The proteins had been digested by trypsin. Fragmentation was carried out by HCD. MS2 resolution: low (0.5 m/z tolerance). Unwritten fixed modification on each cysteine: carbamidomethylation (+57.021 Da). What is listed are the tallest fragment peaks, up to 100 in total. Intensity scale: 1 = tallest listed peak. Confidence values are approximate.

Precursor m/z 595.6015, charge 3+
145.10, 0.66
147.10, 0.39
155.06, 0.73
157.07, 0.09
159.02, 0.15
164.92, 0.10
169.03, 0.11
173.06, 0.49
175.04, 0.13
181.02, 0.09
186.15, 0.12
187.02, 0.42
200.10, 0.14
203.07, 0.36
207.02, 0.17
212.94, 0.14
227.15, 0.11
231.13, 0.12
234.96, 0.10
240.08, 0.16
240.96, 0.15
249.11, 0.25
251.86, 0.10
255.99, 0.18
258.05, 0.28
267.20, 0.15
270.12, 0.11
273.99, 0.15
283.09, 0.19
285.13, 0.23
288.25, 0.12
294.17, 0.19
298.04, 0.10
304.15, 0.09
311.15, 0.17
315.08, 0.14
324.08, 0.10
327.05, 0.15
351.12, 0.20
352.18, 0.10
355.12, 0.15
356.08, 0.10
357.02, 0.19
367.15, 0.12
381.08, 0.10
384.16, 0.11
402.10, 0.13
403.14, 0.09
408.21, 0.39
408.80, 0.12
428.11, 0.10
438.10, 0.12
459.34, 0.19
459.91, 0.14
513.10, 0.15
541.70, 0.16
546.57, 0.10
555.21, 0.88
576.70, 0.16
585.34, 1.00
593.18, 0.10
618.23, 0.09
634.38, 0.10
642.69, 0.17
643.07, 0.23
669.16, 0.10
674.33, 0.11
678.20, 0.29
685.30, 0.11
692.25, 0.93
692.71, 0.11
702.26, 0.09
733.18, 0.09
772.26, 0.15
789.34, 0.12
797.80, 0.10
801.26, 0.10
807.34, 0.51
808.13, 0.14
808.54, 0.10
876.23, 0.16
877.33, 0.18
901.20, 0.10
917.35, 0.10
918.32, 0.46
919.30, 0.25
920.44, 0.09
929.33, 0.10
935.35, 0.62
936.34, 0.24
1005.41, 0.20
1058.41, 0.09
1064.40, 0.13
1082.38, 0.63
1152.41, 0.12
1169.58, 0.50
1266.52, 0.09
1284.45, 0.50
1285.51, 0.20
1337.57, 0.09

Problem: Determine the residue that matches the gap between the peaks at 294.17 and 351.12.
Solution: The match is glycine (G): gap 56.95, residue mass 57.02.

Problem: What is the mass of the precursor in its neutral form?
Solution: (m/z − 1.00728) × 3 = 1783.783 Da.

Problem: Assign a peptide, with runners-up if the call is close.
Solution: {"ATEGAADSFQDHFGGFK": 0.99}

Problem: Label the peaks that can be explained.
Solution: 147.10 -> y(1) | 294.17 -> y(2) | 351.12 -> y(3) | 408.21 -> y(4) | 555.21 -> y(5) | 692.25 -> y(6) | 807.34 -> y(7) | 935.35 -> y(8) | 1082.38 -> y(9) | 541.70 -> y(9)(2+) | 1169.58 -> y(10) | 585.34 -> y(10)(2+) | 1284.45 -> y(11) | 642.69 -> y(11)(2+) | 678.20 -> y(12)(2+) | 173.06 -> b(2) | 789.34 -> y(7)-18 | 155.06 -> b(2)-18 | 145.10 -> a(2) | 402.10 -> a(5) | 936.34 -> y(8) isotope | 1285.51 -> y(11) isotope

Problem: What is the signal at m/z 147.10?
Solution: m/z 147.10 corresponds to y(1), i.e. the last residue (K), charge 1+.

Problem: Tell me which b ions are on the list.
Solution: b2.

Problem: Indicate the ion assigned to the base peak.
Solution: Ion y(10)(2+) is the peak at m/z 585.34: the last 10 residues (SFQDHFGGFK), charge 2+.

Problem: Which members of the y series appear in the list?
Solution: y1, y2, y3, y4, y5, y6, y7, y8, y9, y10, y11 and y12.